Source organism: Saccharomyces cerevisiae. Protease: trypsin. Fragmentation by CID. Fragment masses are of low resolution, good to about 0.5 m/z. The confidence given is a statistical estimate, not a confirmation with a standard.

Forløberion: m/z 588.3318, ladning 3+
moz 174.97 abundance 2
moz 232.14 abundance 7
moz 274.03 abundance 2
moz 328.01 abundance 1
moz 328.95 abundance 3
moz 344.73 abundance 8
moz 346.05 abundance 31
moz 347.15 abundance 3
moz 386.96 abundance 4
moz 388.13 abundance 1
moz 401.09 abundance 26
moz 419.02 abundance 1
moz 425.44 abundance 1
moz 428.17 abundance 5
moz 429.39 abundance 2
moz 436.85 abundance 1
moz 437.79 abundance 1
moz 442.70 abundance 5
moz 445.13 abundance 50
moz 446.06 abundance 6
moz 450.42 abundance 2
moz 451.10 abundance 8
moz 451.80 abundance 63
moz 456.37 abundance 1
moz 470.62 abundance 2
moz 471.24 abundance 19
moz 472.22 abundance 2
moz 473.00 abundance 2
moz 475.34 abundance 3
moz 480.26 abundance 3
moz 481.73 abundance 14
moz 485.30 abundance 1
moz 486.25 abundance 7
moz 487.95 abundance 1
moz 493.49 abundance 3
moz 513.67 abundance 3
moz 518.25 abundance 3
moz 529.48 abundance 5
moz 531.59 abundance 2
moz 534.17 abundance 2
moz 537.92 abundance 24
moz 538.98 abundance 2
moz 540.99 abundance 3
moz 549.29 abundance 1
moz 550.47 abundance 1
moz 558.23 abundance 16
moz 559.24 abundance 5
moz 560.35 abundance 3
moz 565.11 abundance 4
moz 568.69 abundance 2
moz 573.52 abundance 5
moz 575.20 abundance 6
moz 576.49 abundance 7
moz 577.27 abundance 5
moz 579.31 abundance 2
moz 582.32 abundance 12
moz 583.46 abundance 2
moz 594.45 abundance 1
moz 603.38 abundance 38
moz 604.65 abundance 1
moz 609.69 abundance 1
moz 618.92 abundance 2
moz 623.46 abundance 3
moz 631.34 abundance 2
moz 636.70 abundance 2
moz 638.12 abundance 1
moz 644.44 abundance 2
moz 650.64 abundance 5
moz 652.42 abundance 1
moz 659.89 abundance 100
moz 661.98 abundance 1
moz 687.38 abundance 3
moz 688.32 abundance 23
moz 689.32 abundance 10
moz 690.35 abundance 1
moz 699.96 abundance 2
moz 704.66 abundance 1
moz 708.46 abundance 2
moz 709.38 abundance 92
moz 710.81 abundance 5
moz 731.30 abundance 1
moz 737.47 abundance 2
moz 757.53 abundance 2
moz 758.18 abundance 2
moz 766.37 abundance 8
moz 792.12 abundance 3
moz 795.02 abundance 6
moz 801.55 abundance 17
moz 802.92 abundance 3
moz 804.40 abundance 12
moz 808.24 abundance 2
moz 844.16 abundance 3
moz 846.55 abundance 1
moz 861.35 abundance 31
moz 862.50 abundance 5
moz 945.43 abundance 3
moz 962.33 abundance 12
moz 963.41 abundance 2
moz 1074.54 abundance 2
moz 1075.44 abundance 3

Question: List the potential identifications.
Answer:
- (+304.21)-NVGIITGDMLVNGR, confident, 99%

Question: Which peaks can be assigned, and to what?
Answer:
mz,ion
174.97,y1
232.14,y2
344.73,b4++
346.05,y3
401.09,b5++
428.17,y4-NH3
445.13,y4
446.06,y4 M+1
451.80,b6++
471.24,b7-H2O++
480.26,b7++
481.73,y9++
518.25,b2
537.92,b8++
558.23,y5
559.24,y5 M+1
575.20,b3
582.32,precursor-H2O+++
603.38,b9++
623.46,y12++
659.89,b10++
688.32,b4
689.32,y6
690.35,y6 M+1
709.38,b11++
766.37,b12++
795.02,b13++
801.55,b5
804.40,y7
861.35,y8
862.50,y8 M+1
962.33,y9
963.41,y9 M+1
1074.54,b8
1075.44,y10

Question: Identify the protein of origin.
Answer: Protein SNQ2 (SNQ2, P32568), residues 906 to 919.